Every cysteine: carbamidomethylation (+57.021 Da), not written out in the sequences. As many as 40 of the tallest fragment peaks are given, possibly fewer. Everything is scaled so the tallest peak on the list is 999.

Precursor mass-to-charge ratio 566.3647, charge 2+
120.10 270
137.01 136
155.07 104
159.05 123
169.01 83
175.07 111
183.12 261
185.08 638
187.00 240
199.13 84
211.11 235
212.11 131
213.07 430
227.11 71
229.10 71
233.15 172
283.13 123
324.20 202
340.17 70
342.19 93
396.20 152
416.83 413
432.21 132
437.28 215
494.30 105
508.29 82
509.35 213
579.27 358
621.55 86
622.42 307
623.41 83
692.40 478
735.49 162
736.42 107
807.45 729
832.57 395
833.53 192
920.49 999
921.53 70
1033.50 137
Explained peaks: y_1 155.07, y_2 212.11, y_3 283.13, y_4 396.20, y_5 509.35, y_6 622.42, y_7 735.49, y_8 832.57, y_8^2 416.83, b_2 187.00, b_9 920.49, y_1-H2O 137.01, b_2-H2O 169.01, a_2 159.05, y_8+i 833.53, b_9+i 921.53
Sequence: EGIPLIILAGK(+8) (prob. 0.99)
PTMs: a heavy SILAC label on K11
Molecular formula: C47[13C]6H94N10[15N]2O14
Theoretical neutral mass: 1130.7154 Da
Mass error: -0.5 ppm
Protein: Iron-responsive element-binding protein 2 (IREB2, P48200)
Protein positions: 837-847

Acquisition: This one is from Homo sapiens. The mass spectrometer used for acquisition was Orbitrap Fusion. Fragments were measured at unit resolution, so match them within 0.5 m/z.